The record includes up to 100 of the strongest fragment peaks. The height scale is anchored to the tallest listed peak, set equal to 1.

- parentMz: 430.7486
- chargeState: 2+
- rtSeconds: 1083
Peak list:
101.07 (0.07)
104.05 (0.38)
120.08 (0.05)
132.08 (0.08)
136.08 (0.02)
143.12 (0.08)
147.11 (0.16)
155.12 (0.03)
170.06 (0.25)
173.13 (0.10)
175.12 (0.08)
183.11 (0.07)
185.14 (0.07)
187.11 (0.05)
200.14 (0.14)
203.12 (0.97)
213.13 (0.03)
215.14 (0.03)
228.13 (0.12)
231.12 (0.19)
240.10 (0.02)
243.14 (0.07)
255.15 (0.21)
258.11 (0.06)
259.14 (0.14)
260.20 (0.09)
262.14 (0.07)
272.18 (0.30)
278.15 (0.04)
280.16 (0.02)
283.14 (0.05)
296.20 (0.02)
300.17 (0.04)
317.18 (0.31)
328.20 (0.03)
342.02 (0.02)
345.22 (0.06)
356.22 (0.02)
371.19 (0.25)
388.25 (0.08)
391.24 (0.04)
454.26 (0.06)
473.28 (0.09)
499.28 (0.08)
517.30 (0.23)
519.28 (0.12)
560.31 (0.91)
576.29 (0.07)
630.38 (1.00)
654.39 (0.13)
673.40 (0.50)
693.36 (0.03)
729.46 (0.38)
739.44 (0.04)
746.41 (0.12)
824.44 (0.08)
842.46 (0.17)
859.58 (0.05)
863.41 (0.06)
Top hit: MVIEQLK (0.99)
Calculated mass: 859.4837 Da; Error: -1.3 ppm; Explained intensity: 43%; Cleavages seen: 6 of 6; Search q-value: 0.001; Measured neutral mass: 859.483 Da; Order not fixed by the main ion series: none
What each peak is:
* 147.11 = y1 +K
* 260.20 = y2 +L
* 388.25 = y3 +Q
* 517.30 = y4 +E
* 630.38 = y5 +I
* 729.46 = y6 +V
* 231.12 = b2 +MV
* 499.28 = y4-H2O
* 356.22 = y6-H2O²⁺
* 203.12 = a2
* 371.19 = internal-IEQ
* 101.07 = immonium Q
* 104.05 = immonium M

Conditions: Protein cleavage by trypsin.